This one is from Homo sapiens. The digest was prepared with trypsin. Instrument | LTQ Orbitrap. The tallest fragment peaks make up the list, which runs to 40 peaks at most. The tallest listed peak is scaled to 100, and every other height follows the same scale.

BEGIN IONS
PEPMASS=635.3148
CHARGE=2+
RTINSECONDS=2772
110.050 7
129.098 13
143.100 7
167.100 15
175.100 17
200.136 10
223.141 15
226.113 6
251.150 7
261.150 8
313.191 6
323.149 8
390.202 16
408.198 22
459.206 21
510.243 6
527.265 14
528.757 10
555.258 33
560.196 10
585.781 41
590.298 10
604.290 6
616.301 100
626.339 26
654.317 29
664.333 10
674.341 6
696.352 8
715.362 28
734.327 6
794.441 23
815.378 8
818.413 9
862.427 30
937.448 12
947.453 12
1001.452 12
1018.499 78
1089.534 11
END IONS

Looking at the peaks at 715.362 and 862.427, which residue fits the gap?
The interval measures 147.065 and matches phenylalanine (F), residue mass 147.068.

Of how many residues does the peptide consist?
11 residues in total.

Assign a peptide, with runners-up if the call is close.
VNH(+57.02)FVPEAGSR [very likely]

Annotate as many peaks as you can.
y4 390.20 | b3 408.20 | a4 527.27 | y9++ 528.76 | b4 555.26 | y10++ 585.78 | y6 616.30 | b5 654.32 | y7 715.36 | y8 862.43

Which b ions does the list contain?
b3, b4 and b5.

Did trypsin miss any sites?
No.

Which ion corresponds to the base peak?
For m/z 616.301, the assignment is y6: the last 6 residues (PEAGSR), charge 1+.

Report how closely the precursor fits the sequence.
With a calculated m/z of 635.3204, the error comes to -8.8 ppm.